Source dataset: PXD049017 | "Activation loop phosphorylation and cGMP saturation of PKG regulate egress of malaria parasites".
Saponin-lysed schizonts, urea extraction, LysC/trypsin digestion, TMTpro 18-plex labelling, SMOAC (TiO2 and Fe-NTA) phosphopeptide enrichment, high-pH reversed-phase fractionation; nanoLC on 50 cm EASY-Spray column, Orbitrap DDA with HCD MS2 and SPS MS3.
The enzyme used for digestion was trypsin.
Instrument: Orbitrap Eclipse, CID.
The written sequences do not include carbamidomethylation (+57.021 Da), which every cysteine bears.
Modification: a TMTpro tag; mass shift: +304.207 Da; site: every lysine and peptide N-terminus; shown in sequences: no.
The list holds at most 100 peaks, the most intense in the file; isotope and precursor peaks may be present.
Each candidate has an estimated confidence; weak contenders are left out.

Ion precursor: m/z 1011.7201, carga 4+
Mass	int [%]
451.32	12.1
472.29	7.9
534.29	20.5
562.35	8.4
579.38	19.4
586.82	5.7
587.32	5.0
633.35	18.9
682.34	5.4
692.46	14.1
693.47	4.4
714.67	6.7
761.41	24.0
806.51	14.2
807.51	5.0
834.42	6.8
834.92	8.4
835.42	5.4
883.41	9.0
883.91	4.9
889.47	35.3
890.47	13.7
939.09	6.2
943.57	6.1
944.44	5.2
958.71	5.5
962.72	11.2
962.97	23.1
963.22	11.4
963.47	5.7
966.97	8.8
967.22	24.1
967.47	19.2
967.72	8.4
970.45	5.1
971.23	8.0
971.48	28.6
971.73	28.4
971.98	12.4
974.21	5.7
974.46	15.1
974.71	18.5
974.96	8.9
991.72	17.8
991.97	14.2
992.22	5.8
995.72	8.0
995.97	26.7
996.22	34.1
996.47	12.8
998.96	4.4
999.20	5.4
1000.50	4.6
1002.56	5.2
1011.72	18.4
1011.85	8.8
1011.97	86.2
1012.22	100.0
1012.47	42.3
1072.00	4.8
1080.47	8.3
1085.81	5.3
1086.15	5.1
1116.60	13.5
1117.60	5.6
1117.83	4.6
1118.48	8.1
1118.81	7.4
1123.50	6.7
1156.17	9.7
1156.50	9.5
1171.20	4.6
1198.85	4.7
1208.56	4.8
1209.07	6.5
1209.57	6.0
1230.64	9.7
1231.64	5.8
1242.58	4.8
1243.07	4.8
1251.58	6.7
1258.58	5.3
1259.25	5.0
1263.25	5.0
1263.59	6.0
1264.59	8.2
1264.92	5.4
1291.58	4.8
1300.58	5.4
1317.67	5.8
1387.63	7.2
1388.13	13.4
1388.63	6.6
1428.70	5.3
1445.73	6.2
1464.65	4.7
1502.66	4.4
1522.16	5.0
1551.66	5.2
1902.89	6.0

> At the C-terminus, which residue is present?
Lysine, i.e. K.

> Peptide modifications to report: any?
Yes. Present: oxidation on M20 and phosphorylation on T21.

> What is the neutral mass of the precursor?
Neutral mass: 4042.851 Da; formula: (m/z − 1.00728) × 4.

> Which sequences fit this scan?
1) NDVQQINNSQNNNDNYVHQM[+15.9949]T[+79.9663]NDHNIQK (prob. 0.99)

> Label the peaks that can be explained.
451.32  y(1)
472.29  y(5) 2+
534.29  b(2)
562.35  y(2)-NH3
579.38  y(2)
586.82  y(7) 2+
587.32  y(7) 2+ iso1
633.35  b(3)
692.46  y(3)
693.47  y(3) iso1
714.67  y(14) 3+
761.41  b(4)
806.51  y(4)
807.51  y(4) iso1
834.42  y(11)-H3PO4 2+
834.92  y(11)-H3PO4 2+ iso1
835.42  y(11)-H3PO4 2+ iso2
883.41  y(11) 2+
883.91  y(11) 2+ iso1
889.47  b(5)
890.47  b(5) iso1
943.57  y(5)
995.72  precursor-CH4SO 4+
995.97  precursor-CH4SO 4+ iso1
996.22  precursor-CH4SO 4+ iso2
996.47  precursor-CH4SO 4+ iso3
1002.56  b(6)
1011.72  precursor 4+
1116.60  b(7)
1117.60  b(7) iso1
1208.56  b(18) 2+
1209.07  b(18) 2+ iso1
1209.57  b(18) 2+ iso2
1230.64  b(8)
1231.64  b(8) iso1
1317.67  b(9)
1387.63  b(21)-H3PO4 2+
1388.13  b(21)-H3PO4 2+ iso1
1388.63  b(21)-H3PO4 2+ iso2
1428.70  b(10)-NH3
1445.73  b(10)
1464.65  y(21) 2+
1902.89  b(14)

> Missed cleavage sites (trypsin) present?
The peptide contains none.

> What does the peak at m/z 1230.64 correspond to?
At m/z 1230.64 the ion is b(8), which denotes the first 8 residues (NDVQQINN), charge 1+.

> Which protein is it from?
H(+)-exporting diphosphatase (PF3D7_1235200, Q8I570), residues 156 to 183.